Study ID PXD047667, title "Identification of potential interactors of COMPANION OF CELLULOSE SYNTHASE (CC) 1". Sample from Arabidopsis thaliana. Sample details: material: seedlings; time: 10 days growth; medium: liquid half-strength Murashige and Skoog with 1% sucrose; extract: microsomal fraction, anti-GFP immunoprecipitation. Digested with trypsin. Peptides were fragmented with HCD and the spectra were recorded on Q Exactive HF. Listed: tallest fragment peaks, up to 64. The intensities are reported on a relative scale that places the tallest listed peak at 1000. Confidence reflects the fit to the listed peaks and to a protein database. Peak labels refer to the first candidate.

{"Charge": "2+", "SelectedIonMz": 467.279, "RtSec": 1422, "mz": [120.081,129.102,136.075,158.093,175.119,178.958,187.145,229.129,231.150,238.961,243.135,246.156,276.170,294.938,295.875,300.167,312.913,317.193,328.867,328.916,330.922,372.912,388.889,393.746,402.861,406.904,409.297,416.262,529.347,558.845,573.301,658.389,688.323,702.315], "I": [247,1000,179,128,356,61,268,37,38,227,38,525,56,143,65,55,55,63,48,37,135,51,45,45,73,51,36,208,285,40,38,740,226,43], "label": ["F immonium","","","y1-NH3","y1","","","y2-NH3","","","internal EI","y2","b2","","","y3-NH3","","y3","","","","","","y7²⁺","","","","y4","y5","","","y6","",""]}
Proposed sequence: FKEIVAAR (prob. 99%)
Chemical formula: C43H72N12O11 | Intensity explained: 49% | Bonds covered: 7 of 7 | Residues the ladder does not order: none